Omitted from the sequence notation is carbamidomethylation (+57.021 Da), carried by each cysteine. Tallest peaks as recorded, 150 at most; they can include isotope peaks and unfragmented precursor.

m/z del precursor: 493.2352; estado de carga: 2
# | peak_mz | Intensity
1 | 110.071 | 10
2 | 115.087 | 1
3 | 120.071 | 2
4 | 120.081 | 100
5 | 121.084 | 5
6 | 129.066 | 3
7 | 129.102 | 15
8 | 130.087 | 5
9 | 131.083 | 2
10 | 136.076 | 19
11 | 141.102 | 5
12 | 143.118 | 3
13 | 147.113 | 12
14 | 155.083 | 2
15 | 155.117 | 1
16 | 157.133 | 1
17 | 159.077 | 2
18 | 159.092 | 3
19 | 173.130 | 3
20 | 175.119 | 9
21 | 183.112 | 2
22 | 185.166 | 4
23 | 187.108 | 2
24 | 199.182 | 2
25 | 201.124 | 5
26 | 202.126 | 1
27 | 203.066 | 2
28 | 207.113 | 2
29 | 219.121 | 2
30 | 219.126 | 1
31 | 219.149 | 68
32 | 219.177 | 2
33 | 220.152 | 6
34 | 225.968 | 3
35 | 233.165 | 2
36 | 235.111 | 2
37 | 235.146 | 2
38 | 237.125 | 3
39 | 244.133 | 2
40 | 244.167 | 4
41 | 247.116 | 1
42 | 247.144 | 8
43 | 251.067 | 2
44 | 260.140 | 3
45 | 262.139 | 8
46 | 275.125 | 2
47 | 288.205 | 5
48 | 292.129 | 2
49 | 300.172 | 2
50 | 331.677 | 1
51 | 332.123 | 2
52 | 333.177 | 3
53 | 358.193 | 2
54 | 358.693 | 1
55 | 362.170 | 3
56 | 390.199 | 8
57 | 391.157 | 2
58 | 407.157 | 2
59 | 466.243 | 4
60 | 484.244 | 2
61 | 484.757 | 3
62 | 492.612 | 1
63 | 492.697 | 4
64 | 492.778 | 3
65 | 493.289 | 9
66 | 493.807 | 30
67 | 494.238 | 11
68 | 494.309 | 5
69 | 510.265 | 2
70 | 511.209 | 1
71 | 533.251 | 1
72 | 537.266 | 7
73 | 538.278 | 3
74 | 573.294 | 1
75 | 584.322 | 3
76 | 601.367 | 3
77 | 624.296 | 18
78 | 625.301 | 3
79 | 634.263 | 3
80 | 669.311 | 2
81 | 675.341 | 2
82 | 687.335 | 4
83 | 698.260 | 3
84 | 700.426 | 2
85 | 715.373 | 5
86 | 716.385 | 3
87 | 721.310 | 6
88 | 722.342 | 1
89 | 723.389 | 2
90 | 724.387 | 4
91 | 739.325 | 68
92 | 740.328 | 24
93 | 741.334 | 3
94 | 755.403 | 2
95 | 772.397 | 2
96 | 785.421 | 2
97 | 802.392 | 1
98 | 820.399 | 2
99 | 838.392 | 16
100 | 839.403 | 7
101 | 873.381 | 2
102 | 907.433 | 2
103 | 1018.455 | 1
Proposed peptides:
1) FVDSFGADK (prob. 0.99)
Mods: none
Formula: C45H64N10O15
Precursor mass error: +0.6 ppm
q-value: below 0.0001
Peak labels: imm F at 120.081 | imm F iso1 at 121.084 | internal GA at 129.066 | y1-H2O at 129.102 | y1-NH3 at 130.087 | y1 at 147.113 | internal DS at 203.066 | a2 at 219.149 | a2 iso1 at 220.152 | b2 at 247.144 | y2 at 262.139 | internal SFG at 292.129 | y3 at 333.177 | b3 at 362.170 | y4 at 390.199 | internal DSFG at 407.157 | y5 at 537.266 | y6 at 624.296 | y6 iso1 at 625.301 | y7-H2O at 721.310 | y7 at 739.325 | y7 iso1 at 740.328 | y7 iso2 at 741.334 | y8 at 838.392 | y8 iso1 at 839.403

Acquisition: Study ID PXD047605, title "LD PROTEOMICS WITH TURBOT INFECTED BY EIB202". The sample under study is from Scophthalmus maximus. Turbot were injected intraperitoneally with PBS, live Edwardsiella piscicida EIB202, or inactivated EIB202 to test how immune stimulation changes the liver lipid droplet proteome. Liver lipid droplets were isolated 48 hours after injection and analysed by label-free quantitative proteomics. Proteins were cut into peptides with trypsin. Precursors were fragmented using HCD; instrument: Q Exactive HF.